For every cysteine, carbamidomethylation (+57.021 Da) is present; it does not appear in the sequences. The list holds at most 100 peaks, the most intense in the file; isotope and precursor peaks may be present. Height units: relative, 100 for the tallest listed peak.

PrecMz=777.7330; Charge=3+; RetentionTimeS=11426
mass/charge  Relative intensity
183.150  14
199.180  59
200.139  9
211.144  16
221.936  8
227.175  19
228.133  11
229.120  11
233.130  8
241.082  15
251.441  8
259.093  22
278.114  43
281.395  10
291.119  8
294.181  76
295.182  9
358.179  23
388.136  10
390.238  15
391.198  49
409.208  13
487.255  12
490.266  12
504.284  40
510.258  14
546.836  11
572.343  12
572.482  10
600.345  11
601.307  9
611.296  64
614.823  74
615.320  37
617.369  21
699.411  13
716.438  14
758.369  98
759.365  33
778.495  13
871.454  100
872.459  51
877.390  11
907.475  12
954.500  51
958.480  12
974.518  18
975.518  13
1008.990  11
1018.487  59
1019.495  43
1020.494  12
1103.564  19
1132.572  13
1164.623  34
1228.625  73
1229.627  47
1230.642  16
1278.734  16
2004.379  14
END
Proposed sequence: LIYNIVEEEPLM[+15.9949]LFTTDFK
Chance of being right: 0.99
Modifications: oxidation on M12 | Share of listed intensity explained: 82% | Protein: Protocadherin Fat 2 (FAT2, Q9NYQ8)
Peak assignments:
294.18	y2+
409.21	y3+
510.26	y4+
611.30	y5+
758.37	y6+
871.45	y7+
1018.49	y8+
1228.63	y10+
614.82	y10++
227.18	b2+
390.24	b3+
504.28	b4+
617.37	b5+
716.44	b6+
974.52	b8+
1103.56	b9+
391.20	y3-H2O+
1164.62	y10-CH4SO+
487.26	b4-NH3+
600.35	b5-NH3+
699.41	b6-NH3+
199.18	a2+
183.15	internal PL-CO
200.14	internal NI-CO
211.14	internal PL
228.13	internal NI
229.12	internal VE
241.08	internal EE-H2O
259.09	internal EE
278.11	internal YN
358.18	internal PLM[+15.9949]
388.14	internal EEE
490.27	internal YNIV
295.18	y2+ isotope
615.32	y10++ isotope
872.46	y7+ isotope
975.52	b8+ isotope
1019.50	y8+ isotope
1020.49	y8+ 2nd isotope
1229.63	y10+ isotope

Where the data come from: Sample species: Homo sapiens. Conditions of this sample: strain: OVCAR3; material: exosomes from cell culture; health: epithelial ovarian cancer; method: Q Exactive LC-MS/MS. Digest: trypsin. Ion dissociation was performed by HCD.